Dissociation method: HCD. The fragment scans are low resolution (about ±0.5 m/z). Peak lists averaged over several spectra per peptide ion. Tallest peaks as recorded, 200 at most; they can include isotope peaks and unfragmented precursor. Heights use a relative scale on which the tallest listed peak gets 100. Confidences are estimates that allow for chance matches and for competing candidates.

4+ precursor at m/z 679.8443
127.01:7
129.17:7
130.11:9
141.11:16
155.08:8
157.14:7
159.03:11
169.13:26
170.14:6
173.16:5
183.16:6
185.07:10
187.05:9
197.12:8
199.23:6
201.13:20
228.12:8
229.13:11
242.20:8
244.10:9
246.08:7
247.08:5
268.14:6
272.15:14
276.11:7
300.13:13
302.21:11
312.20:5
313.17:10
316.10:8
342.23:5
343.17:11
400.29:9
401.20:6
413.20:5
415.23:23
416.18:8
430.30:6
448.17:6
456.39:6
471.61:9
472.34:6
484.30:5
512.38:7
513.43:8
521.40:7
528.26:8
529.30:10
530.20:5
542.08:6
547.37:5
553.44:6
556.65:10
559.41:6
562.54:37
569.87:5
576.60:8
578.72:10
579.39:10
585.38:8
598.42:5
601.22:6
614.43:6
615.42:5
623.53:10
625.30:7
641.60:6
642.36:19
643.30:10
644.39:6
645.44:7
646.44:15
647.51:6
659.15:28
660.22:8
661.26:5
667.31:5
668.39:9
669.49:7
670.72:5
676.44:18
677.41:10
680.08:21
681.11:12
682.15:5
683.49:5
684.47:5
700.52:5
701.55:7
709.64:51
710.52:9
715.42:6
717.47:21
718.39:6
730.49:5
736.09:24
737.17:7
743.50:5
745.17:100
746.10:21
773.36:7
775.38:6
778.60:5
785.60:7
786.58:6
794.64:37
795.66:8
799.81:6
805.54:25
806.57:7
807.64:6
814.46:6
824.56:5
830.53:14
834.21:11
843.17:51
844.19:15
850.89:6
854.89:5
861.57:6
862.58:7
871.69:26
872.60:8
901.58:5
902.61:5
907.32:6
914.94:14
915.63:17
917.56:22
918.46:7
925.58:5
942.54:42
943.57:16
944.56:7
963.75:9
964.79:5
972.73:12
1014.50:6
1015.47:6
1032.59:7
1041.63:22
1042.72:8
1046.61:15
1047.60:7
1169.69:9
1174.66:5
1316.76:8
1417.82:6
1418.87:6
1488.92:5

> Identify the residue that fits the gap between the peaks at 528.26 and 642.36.
Observed difference: 114.10. Matching residue: asparagine (N). Residue mass: 114.04.

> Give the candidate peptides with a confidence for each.
* LWDLNMDSGPVATFQVHEYLRPK (very strong)

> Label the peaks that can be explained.
129.17	y1-H2O
130.11	y1-NH3
159.03	imm. W
244.10	y2
272.15	a2
300.13	b2
400.29	y3
415.23	b3
416.18	b3 13C
513.43	y4
528.26	b4
562.54	y14+++
585.38	y9++
625.30	b5-NH3
642.36	b5
643.30	b5 13C
659.15	y10++
676.44	y5
677.41	y5 13C
709.64	y11++
736.09	y12-H2O++
745.17	y12++
773.36	b6
794.64	y13++
805.54	y6
806.57	y6 13C
843.17	y14++
871.69	y15++
914.94	y16++
942.54	y7
943.57	y7 13C
972.73	y17++
1014.50	b9-H2O
1032.59	b9
1041.63	y8
1042.72	y8 13C
1169.69	y9
1316.76	y10
1417.82	y11
1418.87	y11 13C
1488.92	y12

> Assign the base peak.
That's y12++ at m/z 745.17, in other words the last 12 residues (ATFQVHEYLRPK), charge 2+.